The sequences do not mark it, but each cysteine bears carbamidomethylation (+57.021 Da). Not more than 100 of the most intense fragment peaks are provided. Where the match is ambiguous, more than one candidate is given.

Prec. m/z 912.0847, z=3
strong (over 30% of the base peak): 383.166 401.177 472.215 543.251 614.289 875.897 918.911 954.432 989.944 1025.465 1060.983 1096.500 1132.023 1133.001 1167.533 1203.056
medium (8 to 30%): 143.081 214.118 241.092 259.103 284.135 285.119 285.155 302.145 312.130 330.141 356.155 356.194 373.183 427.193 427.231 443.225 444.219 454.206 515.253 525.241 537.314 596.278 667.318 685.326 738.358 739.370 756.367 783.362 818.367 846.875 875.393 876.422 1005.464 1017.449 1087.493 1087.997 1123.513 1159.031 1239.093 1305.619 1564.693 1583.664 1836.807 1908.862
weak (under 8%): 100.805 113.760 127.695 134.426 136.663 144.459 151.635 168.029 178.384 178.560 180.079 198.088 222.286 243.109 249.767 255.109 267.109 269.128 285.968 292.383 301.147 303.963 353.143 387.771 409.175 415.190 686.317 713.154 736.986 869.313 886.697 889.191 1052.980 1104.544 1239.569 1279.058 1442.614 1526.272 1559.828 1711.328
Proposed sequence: GGGSAAAAAAAAASGGAGSDNSVEHSDYRAK, confident
PTMs: none | Molecular formula: C109H172N38O45 | Bond coverage: 20 of 30 | Source protein: Pre-B-cell leukemia transcription factor 1 (PBX1, P40424) | Protein positions: 123-153
Ions assigned:
537.314,y4
739.370,y6
876.422,y7
1005.464,y8
1104.544,y9
1305.619,y11
1564.693,y14
818.367,y15++
846.875,y16++
875.393,y17++
1836.807,y18
918.911,y18++
954.432,y19++
989.944,y20++
1025.465,y21++
1060.983,y22++
1096.500,y23++
1132.023,y24++
1167.533,y25++
1203.056,y26++
259.103,b4
330.141,b5
401.177,b6
472.215,b7
543.251,b8
614.289,b9
685.326,b10
756.367,b11
1087.493,y23-H2O++
1087.997,y23-NH3++
1123.513,y24-NH3++
1159.031,y25-NH3++
241.092,b4-H2O
312.130,b5-H2O
383.166,b6-H2O
454.206,b7-H2O
525.241,b8-H2O
596.278,b9-H2O
667.318,b10-H2O
738.358,b11-H2O
302.145,a5
373.183,a6
444.219,a7
515.253,a8
143.081,internal-AA
214.118,internal-AAA
243.109,internal-GGAG
267.109,internal-EH
285.155,internal-AAAA
875.897,y17++ M+1

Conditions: Organism of origin: Homo sapiens. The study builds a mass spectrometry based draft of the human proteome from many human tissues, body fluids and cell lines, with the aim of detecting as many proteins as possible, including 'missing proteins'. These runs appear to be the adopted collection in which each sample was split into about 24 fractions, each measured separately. Protein digestion was performed with trypsin. The fragments were produced by HCD.